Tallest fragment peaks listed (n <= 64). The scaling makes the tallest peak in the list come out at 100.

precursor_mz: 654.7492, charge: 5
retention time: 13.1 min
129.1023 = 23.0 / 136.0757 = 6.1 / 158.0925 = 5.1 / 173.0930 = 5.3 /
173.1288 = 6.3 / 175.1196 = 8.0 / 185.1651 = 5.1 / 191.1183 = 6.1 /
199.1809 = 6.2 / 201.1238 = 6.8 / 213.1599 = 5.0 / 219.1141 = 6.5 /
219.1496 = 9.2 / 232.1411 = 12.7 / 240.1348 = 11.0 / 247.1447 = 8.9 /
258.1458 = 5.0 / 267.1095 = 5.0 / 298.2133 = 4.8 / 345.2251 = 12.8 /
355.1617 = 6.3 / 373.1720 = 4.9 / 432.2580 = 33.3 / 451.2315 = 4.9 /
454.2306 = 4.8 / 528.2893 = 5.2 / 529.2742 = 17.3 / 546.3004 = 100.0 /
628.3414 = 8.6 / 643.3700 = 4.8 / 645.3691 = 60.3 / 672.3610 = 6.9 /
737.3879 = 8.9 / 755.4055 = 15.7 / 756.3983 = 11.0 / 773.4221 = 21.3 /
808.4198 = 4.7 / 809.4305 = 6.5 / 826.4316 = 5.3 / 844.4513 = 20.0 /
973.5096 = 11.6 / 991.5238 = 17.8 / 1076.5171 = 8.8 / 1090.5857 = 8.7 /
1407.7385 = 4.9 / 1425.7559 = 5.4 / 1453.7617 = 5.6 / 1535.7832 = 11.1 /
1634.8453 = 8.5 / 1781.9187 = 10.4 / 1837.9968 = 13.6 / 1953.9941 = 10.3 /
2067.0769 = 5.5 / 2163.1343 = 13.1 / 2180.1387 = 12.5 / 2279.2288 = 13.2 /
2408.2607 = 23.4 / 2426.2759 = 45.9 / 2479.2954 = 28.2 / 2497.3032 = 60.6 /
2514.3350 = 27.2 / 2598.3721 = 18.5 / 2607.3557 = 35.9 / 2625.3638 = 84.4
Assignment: EKDVSLTAFVLIALHEAKDICEAQVNSLGR
Assignment confidence: 0.99
Alternatives: -
Mods: none
Calculated mass: 3268.7126 Da
Precursor error: -0.9 ppm
Protein: Complement C3 (C3, Q2UVX4)
Residues: 1137-1166
Stretches of unproven order: E1-K2, V4-L6, T7-A8, A13-A17, K18-I20
Identified fragments:
- 158.0925: y1-NH3
- 173.0930: TA internal
- 173.1288: SL-CO internal
- 175.1196: y1
- 185.1651: VL-CO internal
- 191.1183: AF-CO internal
- 201.1238: SL internal
- 213.1599: VL internal
- 219.1141: AF internal
- 219.1496: FV-CO internal
- 232.1411: y2
- 240.1348: b2-H2O
- 247.1447: FV internal
- 258.1458: b2
- 267.1095: HE internal
- 298.2133: LIA internal
- 345.2251: y3
- 355.1617: b3-H2O
- 373.1720: b3
- 432.2580: y4
- 451.2315: ALHE internal
- 454.2306: b4-H2O
- 528.2893: y5-H2O
- 529.2742: y5-NH3
- 546.3004: y5
- 628.3414: y6-NH3
- 645.3691: y6
- 672.3610: b6
- 755.4055: b7-H2O
- 756.3983: y7-NH3
- 773.4221: y7
- 809.4305: b22^3
- 826.4316: b8-H2O
- 844.4513: b8
- 973.5096: y9
- 991.5238: b9
- 1076.5171: y10
- 1090.5857: b10
- 1837.9968: b17
- 1953.9941: y18
- 2067.0769: y19
- 2163.1343: y20-NH3
- 2180.1387: y20
- 2279.2288: y21
- 2408.2607: b22-H2O
- 2426.2759: b22
- 2479.2954: b23-H2O
- 2497.3032: b23
- 2598.3721: y24
- 2607.3557: b24-H2O
- 2625.3638: b24

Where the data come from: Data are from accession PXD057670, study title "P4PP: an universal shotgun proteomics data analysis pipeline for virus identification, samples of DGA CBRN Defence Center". Experimental condition: strain: Vero; material: cell culture supernatant; extract: SP3 bead-based trypsin digest. Cleavage enzyme: trypsin. Analysis was carried out on Q Exactive.